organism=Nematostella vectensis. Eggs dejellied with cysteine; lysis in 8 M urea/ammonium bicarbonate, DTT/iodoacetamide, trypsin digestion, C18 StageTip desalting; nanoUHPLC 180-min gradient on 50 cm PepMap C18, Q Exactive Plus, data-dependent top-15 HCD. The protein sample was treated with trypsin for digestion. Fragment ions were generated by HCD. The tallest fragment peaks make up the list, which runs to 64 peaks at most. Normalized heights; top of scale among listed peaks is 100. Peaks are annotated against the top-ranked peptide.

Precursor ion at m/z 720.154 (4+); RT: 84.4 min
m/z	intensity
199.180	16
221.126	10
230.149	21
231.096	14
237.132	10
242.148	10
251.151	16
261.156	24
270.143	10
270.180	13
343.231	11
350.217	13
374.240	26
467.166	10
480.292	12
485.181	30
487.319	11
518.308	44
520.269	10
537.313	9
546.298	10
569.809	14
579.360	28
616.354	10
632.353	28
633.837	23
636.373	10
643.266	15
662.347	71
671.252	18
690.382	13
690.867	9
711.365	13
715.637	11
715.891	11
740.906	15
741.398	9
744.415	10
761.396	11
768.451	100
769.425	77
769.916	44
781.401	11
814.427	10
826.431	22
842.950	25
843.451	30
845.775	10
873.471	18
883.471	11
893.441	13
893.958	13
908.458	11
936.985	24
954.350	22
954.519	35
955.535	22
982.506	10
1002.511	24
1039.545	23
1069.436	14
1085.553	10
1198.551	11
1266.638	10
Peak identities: no ion series assigned
Proposed sequence: not identified
Measured neutral mass: 2876.587 Da